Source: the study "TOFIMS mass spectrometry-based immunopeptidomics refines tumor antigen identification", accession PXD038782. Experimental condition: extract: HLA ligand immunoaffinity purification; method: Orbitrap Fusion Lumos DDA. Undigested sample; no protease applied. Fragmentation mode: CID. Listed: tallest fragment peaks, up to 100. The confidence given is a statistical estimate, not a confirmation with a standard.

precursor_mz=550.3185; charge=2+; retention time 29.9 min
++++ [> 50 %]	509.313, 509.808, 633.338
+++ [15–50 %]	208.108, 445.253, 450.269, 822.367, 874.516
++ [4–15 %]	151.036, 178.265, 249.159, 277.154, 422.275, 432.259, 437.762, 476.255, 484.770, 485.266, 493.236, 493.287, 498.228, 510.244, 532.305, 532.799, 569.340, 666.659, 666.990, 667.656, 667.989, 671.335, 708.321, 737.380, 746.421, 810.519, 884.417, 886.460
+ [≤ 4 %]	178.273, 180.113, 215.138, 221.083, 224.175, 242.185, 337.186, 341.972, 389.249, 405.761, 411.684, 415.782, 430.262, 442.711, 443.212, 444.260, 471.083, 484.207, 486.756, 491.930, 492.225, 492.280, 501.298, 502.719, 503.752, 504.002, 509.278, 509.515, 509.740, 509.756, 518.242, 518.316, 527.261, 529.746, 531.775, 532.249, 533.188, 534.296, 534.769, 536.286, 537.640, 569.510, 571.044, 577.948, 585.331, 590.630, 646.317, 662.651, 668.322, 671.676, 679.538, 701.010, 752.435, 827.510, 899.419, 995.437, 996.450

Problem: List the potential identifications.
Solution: QPKLPM(ox)RTL
Estimated confidence: 0.99

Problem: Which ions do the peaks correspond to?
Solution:
b2-H2O 208.108
y2-H2O 215.138
b3-NH3 337.186
y3 389.249
y7-CH4SO++ 405.761
y7++ 437.762
b4-NH3 450.269
b8-NH3++ 476.255
b8++ 484.770
parent-CH4SO++ 518.316
y4 536.286
y5-CH4SO 569.340
y5 633.338
y6 746.421
y7-CH4SO 810.519
y7 874.516